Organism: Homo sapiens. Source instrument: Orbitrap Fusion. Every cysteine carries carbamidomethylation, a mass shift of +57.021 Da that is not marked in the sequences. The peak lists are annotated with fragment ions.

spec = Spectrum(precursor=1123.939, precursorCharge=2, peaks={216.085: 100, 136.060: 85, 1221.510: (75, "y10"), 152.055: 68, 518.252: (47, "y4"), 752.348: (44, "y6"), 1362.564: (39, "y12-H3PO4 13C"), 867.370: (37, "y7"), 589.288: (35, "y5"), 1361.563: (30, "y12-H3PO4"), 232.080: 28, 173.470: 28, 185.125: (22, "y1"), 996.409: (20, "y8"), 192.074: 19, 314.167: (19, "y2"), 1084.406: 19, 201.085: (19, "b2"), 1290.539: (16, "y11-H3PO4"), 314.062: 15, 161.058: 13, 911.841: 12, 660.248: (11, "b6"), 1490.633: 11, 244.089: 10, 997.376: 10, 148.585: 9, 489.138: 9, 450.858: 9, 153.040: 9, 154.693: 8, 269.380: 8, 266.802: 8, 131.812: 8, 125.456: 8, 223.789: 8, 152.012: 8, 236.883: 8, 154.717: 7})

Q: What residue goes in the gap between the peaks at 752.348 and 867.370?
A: Here the gap is 115.022, a match for aspartate (D) with its residue mass of 115.027.

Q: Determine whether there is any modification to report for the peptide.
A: Yes. To report: phosphorylation on S9 and a heavy SILAC label on R19.

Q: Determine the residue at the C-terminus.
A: Arginine (R).

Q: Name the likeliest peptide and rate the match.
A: AEENTDQAS(ph)PQEDYAGFER(+10) [0.99]

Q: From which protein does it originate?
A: Midasin (MDN1, Q9NU22), residues 4530 to 4548.

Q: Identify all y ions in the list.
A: y1, y2, y4, y5, y6, y7, y8 and y10.

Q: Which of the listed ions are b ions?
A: b2 and b6.

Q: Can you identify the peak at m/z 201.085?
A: What appears at m/z 201.085 is b2, namely the first 2 residues (AE), charge 1+.